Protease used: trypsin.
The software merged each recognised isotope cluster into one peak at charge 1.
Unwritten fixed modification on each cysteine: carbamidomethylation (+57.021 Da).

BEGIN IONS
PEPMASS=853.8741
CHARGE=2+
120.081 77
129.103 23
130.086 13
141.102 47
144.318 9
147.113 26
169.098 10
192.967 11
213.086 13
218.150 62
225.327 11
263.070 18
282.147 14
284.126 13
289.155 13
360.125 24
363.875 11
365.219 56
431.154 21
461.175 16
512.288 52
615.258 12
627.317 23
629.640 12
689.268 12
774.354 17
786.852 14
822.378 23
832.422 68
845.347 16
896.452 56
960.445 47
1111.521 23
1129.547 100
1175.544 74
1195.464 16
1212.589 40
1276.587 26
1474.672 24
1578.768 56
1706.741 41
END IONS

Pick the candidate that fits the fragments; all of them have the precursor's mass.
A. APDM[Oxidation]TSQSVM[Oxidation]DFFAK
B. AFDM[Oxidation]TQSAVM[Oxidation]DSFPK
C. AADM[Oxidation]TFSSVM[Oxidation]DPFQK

Pick A, APDM[Oxidation]TSQSVM[Oxidation]DFFAK.

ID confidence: 99%
Peak assignments: 147.113 y1, 218.150 y2, 365.219 y3, 512.288 y4, 627.317 y5, 774.354 y6, 960.445 y8, 1175.544 y10, 1276.587 y11, 169.098 b2, 284.126 b3, 431.154 b4, 1195.464 b11, 129.103 y1-H2O, 130.086 y1-NH3, 896.452 y8-CH4SO, 1212.589 y11-CH4SO, 141.102 a2, 845.347 parent-NH3++, 1706.741 parent, 213.086 internal-PD, 263.070 internal-DM[Oxidation], 360.125 internal-PDM[Oxidation], 120.081 imm(F)